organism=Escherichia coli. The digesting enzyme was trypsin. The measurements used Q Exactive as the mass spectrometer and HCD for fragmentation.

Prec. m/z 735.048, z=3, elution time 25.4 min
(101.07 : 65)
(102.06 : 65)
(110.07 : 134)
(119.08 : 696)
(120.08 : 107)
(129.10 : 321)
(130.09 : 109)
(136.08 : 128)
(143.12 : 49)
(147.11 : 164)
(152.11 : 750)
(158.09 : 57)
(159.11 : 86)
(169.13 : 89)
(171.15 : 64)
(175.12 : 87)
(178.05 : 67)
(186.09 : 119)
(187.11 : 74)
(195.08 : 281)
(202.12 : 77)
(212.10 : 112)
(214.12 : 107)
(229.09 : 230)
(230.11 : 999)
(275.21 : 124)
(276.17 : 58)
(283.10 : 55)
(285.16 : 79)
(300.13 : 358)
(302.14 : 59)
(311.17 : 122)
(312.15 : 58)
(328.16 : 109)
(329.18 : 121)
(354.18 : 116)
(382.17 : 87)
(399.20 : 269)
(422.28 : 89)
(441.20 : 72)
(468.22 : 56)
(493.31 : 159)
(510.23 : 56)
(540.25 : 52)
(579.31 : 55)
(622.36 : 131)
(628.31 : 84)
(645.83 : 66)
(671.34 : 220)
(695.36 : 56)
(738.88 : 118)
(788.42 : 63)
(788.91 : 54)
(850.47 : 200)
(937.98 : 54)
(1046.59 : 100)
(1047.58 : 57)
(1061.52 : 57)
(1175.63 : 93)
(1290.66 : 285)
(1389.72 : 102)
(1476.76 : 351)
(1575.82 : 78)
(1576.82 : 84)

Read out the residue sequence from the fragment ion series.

The precursor sits at m/z 735.048 with charge 3+, so the neutral mass is 2202.122 Da.

With water plus a proton (19.018) as the starting point, the y ladder from the C-terminus reads:
y1 147.11: +128.09 = K
y2 275.21: +128.10 = K
y3 422.28: +147.07 = F
y4 493.31: +71.03 = A
y5 622.36: +129.05 = E
y7 850.47: +228.11 = a mass that would fit D + L/I, or E + V, or M + P
y(n) 1046.59: +196.12 = a mass that would fit P + V
y(n) 1175.63: +129.04 = E
y(n) 1290.66: +115.03 = D
y(n) 1389.72: +99.06 = V
y(n) 1476.76: +87.04 = S
y(n) 1575.82: +99.06 = V
MH+ minus the last y ion: 627.31 = a gap of unknown composition

b series, read from the N-terminus, starting from a proton (1.007):
b2 230.11: +229.10 = a mass that would fit Q + T
b3 329.18: +99.07 = V
b(n) 628.31: +299.13 = a gap of unknown composition

These singly charged ions give only part of the sequence: [229.10]V[299.13]VSVDE[196.12][228.11]EAFKK.

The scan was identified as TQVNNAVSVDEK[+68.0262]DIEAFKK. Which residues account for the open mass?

TQ accounts for the 229.10 gap (calc. 229.106).
NNA accounts for the 299.13 gap (calc. 299.123).
K[+68.0262] accounts for the 196.12 gap (calc. 196.121).
DI accounts for the 228.11 gap (calc. 228.111).
Its calculated mass is 2202.117 Da, and the precursor gives 2202.122.

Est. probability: 99%
Assignments: immonium Q (101.07), immonium E (102.06), immonium F (120.08), y1-H2O (129.10), y1-NH3 (130.09), y1 (147.11), int NA-CO (158.09), int VS-CO (159.11), int NA (186.09), int VS (187.11), a2 (202.12), b2-H2O (212.10), int VN (214.12), int NN (229.09), b2 (230.11), y2 (275.21), int FK (276.17), int NAV (285.16), int NNA (300.13), int SVD (302.14), b3-H2O (311.17), b3-NH3 (312.15), int VNN (328.16), b3 (329.18), int VNNA (399.20), y3 (422.28), int DEK[+68.0262] (441.20), y4 (493.31), b5-NH3 (540.25), y9-H2O²⁺ (579.31), y5 (622.36), b6 (628.31), y10²⁺ (645.83), y11²⁺ (695.36), y12²⁺ (738.88), y13²⁺ (788.42), y7 (850.47), y16²⁺ (937.98), y8 (1046.59), y9 (1175.63), y10 (1290.66), y11 (1389.72), y12 (1476.76), y13 (1575.82), y13 iso1 (1576.82)